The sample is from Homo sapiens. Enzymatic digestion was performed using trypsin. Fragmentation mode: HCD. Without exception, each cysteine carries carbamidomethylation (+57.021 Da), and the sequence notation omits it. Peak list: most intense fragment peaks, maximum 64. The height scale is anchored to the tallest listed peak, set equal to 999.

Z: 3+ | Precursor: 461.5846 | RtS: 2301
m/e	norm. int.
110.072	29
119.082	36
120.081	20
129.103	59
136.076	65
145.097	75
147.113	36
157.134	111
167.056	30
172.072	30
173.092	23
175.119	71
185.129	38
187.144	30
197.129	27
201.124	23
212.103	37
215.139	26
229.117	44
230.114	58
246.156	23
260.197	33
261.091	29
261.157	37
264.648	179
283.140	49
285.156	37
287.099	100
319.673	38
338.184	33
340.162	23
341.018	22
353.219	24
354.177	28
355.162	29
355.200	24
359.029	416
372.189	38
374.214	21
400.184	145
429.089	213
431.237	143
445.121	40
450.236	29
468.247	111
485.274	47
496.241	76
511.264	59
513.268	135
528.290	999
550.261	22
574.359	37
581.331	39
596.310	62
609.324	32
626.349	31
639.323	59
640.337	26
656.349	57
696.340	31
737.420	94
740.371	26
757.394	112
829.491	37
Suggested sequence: LDGNLLTQPGQAR
Match probability: 99%
Modified residues: none | Calculated mass: 1381.7314 Da | Precursor error: +0.4 ppm | Intensity explained: 58% | Cleavages seen: 10 of 12 | Protein match: Tubulin-specific chaperone D (TBCD, Q9BTW9) | Taxon: Homo sapiens
Annotation: y1 175.119 | y2 246.156 | y3 374.214 | y4 431.237 | y5 528.290 | y5++ 264.648 | y6 656.349 | y7 757.394 | b2 229.117 | b4 400.184 | b5 513.268 | b6 626.349 | y5-NH3 511.264 | y6-NH3 639.323 | y7-NH3 740.371 | b5-NH3 496.241 | b6-NH3 609.324 | a2 201.124 | a4 372.189 | a5 485.274 | internal-GN 172.072 | internal-LT-CO 187.144 | internal-LT-H2O 197.129 | internal-TQ-H2O 212.103 | internal-LT 215.139 | internal-TQ 230.114 | internal-QPG 283.140 | internal-GNL 285.156 | internal-DGN 287.099 | internal-PGQA 354.177